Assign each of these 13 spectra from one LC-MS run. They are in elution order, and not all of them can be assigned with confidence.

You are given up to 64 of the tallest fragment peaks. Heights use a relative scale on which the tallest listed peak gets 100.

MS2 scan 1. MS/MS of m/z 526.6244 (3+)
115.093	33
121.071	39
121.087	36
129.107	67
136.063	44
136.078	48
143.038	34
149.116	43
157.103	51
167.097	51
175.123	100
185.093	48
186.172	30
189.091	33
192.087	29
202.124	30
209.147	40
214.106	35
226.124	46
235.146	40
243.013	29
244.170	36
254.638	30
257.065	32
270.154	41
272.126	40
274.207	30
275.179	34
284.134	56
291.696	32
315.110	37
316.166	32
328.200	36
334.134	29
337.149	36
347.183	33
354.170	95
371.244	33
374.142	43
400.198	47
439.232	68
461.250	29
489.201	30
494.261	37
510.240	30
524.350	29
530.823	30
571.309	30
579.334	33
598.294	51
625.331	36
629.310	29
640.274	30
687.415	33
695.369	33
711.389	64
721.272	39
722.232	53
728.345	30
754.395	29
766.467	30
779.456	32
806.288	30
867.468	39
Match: RGEGPTLIEVSTYR [99%]
Interpreted peaks: 175.123 = y1, 439.232 = y3, 711.389 = b7, 598.294 = b6, 136.078 = imm Y, 400.198 = b4, 867.468 = y7, 625.331 = y5, 347.183 = b7-H2O++, 254.638 = y4-H2O++, 192.087 = b4-NH3++, 754.395 = y6

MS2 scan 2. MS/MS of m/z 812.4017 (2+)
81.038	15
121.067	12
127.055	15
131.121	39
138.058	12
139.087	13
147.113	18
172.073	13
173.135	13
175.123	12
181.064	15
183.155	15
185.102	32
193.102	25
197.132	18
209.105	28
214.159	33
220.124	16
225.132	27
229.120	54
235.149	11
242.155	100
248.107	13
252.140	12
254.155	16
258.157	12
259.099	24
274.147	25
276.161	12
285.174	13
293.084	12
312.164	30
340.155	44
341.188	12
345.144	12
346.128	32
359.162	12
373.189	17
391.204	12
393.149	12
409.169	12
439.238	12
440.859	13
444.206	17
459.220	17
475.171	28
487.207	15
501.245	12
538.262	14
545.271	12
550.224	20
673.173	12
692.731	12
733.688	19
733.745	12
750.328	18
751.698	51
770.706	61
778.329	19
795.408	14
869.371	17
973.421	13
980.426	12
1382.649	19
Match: IQISEEEVEAGYEK [90%]
Interpreted peaks: 242.155 = b2, 214.159 = a2, 225.132 = b2-NH3, 1382.649 = y12, 147.113 = y1, 795.408 = y7, 258.157 = y2-H2O, 276.161 = y2, 439.238 = y3

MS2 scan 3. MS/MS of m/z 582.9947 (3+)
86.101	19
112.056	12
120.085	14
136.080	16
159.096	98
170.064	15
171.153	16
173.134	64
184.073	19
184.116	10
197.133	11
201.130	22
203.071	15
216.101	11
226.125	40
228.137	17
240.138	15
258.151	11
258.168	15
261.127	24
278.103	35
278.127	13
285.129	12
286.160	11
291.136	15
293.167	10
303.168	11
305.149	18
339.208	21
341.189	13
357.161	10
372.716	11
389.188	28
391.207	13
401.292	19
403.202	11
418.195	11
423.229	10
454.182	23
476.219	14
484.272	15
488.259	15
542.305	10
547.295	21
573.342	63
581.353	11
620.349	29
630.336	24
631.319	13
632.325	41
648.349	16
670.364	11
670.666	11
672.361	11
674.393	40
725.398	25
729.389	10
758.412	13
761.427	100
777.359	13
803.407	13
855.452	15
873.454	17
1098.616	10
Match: EKYNIPQISTGDILR [99%]
Interpreted peaks: 761.427 = y7, 573.342 = y5, 674.393 = y6, 620.349 = a5, 630.336 = b5-H2O, 339.208 = int(IPQ), 86.101 = imm L/I, 401.292 = y3, 873.454 = b7, 136.080 = imm Y, 648.349 = b5, 488.259 = int(YNIP), 240.138 = b2-H2O, 855.452 = b7-H2O, 631.319 = b5-NH3, 391.207 = int(YNI), 258.151 = b2, 403.202 = b3-H2O

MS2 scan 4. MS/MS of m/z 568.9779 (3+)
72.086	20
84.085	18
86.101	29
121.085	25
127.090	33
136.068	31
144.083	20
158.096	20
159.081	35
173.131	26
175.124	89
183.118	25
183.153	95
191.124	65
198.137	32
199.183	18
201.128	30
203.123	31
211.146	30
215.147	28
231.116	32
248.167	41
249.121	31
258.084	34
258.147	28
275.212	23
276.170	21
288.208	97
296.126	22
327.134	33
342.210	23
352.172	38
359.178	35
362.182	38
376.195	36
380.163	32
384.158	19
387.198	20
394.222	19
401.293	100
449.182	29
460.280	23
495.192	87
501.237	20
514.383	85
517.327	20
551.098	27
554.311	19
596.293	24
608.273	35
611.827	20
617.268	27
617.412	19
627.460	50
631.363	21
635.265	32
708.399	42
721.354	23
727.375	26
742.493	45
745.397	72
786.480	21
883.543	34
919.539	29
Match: EFGSVDILVNNAGITR [90%]
Interpreted peaks: 175.124 = y1, 745.397 = y7, 635.265 = b6, 249.121 = a2, 86.101 = imm L/I, 258.147 = y2-H2O, 617.268 = b6-H2O, 727.375 = y7-H2O, 276.170 = y2, 631.363 = y6, 517.327 = y5, 158.096 = y1-NH3

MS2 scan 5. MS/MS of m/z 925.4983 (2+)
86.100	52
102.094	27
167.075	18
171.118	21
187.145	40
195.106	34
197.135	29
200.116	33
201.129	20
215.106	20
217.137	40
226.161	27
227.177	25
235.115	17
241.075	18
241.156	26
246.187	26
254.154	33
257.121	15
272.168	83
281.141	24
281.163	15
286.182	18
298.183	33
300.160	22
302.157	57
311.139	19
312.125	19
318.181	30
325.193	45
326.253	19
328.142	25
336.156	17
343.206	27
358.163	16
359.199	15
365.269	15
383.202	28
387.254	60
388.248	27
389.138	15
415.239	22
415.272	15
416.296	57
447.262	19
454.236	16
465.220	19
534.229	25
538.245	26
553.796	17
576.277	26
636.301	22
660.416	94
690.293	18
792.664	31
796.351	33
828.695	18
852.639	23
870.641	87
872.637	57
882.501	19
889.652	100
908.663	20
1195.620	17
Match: LGTLAQAEADGYPFGIVK [85%]; else anything else [15%]
Interpreted peaks: 660.416 = y6, 272.168 = b3, 416.296 = y4, 86.100 = imm L/I, 254.154 = b3-H2O, 246.187 = y2, 171.118 = b2, 1195.620 = y11

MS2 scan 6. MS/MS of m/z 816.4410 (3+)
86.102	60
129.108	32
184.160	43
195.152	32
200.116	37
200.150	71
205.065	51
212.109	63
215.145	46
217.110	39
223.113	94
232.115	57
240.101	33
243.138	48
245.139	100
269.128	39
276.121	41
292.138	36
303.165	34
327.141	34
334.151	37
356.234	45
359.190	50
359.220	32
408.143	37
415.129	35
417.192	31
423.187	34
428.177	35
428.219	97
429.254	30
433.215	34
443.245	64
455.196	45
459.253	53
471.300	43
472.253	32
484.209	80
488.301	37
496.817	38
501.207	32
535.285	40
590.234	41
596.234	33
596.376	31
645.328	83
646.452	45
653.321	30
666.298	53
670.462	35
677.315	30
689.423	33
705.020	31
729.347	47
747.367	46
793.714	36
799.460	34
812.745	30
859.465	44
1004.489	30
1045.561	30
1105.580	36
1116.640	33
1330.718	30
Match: IELSGTSSTQINLPFITADASGPK [90%]
Interpreted peaks: 645.328 = y7, 443.245 = b4, 459.253 = y5, 243.138 = b2, 729.347 = y8-NH3, 215.145 = a2, 859.465 = y9, 1330.718 = y13, 1004.489 = b10

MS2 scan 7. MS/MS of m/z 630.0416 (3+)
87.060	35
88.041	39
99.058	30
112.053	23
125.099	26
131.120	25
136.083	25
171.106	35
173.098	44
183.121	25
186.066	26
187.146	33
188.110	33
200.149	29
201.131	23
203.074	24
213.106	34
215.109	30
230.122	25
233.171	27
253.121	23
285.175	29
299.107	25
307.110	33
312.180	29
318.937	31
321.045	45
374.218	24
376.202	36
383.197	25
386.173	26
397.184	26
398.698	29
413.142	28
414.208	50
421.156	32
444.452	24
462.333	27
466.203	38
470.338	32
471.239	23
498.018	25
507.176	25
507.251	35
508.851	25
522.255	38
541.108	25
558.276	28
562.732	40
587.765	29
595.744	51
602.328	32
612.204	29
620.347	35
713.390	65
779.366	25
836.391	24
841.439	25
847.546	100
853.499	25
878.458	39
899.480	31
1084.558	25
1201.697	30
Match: TAQELGIQSIPTLLLYK [90%]
Interpreted peaks: 847.546 = y7, 713.390 = b7, 173.098 = b2, 841.439 = b8

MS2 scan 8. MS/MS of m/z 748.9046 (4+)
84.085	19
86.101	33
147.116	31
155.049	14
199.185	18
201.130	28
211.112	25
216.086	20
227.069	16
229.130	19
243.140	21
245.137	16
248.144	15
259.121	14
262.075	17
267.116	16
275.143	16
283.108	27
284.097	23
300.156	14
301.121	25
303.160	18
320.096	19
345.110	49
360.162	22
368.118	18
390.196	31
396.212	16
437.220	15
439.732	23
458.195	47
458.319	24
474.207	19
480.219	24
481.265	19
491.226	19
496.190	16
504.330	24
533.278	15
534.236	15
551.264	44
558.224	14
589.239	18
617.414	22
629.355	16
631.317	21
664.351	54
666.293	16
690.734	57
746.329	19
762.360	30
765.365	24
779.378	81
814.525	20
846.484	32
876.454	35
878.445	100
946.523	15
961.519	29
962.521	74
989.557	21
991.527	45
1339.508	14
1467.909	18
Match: YKDLQDIIAILGM[+15.9949]DELSEDDKILVAR [60%]; else anything else [40%]
Interpreted peaks: 876.454 = b7, 458.319 = y4, 631.317 = b5-NH3, 989.557 = b8, 814.525 = y7, 746.329 = b6-NH3, 229.130 = y2-NH3, 275.143 = b2-NH3

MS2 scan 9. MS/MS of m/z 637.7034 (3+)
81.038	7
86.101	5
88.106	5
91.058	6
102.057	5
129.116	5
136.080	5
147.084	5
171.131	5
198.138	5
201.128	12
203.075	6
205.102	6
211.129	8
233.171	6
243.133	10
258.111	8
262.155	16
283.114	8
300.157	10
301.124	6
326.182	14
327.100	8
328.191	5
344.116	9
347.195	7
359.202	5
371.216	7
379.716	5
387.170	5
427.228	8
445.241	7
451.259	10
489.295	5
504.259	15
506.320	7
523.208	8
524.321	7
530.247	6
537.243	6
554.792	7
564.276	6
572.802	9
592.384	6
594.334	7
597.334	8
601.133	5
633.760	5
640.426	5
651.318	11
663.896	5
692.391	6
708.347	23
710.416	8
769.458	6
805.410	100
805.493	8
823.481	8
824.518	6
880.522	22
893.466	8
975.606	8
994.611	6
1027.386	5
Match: LGLPEVTLGLLPGFGGSQR [90%]
Interpreted peaks: 805.410 = y8, 708.347 = y7, 880.522 = b9, 504.259 = y5, 651.318 = y6, 427.228 = int(PEVT), 597.334 = int(PEVTLG), 710.416 = b7, 805.493 = b8-H2O, 975.606 = b10-H2O, 823.481 = b8, 692.391 = b7-H2O, 129.116 = imm R, 102.057 = imm E

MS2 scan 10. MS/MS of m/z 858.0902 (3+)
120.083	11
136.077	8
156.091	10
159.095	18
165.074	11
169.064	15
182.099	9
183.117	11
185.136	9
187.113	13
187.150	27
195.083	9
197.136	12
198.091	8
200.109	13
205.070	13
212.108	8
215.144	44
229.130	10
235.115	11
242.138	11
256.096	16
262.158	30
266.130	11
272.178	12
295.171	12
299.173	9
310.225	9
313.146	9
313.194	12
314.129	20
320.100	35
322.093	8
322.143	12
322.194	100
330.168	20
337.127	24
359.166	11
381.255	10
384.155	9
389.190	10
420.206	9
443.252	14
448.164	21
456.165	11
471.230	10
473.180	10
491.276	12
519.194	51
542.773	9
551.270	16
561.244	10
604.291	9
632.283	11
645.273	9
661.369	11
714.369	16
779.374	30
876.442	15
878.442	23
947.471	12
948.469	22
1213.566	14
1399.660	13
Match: DGM[+15.9949]QALLTIDVWEHAYYIDFR [99%]
Interpreted peaks: 322.194 = y2, 519.194 = b5, 320.100 = b3, 448.164 = b4, 330.168 = int(TID), 159.095 = imm W, 256.096 = b3-CH4SO, 876.442 = y6, 443.252 = int(LTID), 1213.566 = y9, 1399.660 = y10, 313.194 = int(QAL), 947.471 = y7, 632.283 = b6, 120.083 = imm F, 542.773 = y8++, 420.206 = y3-NH3, 604.291 = a6, 384.155 = b4-CH4SO, 136.077 = imm Y

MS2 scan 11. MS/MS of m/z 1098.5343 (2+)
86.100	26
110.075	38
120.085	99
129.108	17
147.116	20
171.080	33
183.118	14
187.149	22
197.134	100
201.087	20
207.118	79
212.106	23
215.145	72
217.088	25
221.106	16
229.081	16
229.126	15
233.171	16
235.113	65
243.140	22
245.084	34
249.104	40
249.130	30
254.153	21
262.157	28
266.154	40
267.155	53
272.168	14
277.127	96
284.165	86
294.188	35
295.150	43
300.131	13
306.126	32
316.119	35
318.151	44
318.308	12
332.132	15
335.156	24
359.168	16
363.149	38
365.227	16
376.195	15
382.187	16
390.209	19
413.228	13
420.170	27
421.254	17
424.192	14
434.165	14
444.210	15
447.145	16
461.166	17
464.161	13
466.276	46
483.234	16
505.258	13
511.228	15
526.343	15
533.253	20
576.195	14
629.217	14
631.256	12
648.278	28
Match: LTSFFEIFDSEDEAVTAFK [90%]
Interpreted peaks: 197.134 = b2-H2O, 120.085 = imm F, 284.165 = b3-H2O, 215.145 = b2, 466.276 = y4, 316.119 = int(DEA), 294.188 = y2, 86.100 = a1, 187.149 = a2, 254.153 = int(AVT-H2O), 147.116 = y1, 390.209 = int(FEI), 461.166 = int(SEDE), 129.108 = y1-H2O, 365.227 = y3, 447.145 = int(DSED), 382.187 = int(SFF), 483.234 = int(TSFF), 376.195 = int(IFD), 511.228 = int(SFFE), 424.192 = int(FFE), 272.168 = int(AVT), 505.258 = y9++

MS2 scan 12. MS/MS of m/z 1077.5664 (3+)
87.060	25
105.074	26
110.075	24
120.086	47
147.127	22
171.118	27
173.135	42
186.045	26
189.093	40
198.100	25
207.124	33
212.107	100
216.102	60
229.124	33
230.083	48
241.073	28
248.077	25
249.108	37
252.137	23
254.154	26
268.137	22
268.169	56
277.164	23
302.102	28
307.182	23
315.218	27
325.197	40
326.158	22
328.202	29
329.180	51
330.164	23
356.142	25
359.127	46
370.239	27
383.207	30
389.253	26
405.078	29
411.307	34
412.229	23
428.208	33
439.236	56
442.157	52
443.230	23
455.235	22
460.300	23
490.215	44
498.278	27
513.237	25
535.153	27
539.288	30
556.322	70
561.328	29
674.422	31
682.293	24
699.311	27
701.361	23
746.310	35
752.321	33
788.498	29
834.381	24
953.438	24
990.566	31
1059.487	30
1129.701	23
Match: GLNTAVGDEGGFAPNLTSNSEAIEVILTAIEK [60%]; else anything else [40%]
Interpreted peaks: 556.322 = b6, 439.236 = b5-H2O, 120.086 = imm F, 674.422 = y6, 539.288 = b6-NH3, 561.328 = y5, 171.118 = b2, 389.253 = y3, 87.060 = imm N, 953.438 = b11-H2O, 460.300 = y4, 268.137 = b3-NH3

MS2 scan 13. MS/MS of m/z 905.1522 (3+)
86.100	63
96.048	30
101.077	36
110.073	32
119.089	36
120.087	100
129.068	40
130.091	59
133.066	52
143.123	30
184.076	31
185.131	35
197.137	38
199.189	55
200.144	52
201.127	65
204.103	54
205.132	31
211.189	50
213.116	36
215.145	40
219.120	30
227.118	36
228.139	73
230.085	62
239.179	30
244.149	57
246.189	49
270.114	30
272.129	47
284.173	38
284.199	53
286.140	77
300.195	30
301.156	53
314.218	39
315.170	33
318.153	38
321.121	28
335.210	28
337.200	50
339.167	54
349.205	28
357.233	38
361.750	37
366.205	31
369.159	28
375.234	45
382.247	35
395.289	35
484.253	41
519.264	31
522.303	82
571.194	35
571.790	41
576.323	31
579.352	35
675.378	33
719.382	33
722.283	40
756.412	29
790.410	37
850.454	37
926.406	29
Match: IAVYDLGGGTFDVSILELGDGVFEVK [90%]
Interpreted peaks: 522.303 = y4, 86.100 = a1, 130.091 = y1-NH3, 284.199 = b3, 246.189 = y2, 375.234 = y3, 357.233 = y3-H2O, 850.454 = y8, 185.131 = b2, 675.378 = b6

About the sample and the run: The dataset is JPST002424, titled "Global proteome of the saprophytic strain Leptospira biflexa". Sample details: organism: Leptospira biflexa; strain: serovar Patoc strain Patoc 1 (Paris); fraction: gel section 9. The digest was prepared with trypsin. Analysis was carried out on Q Exactive.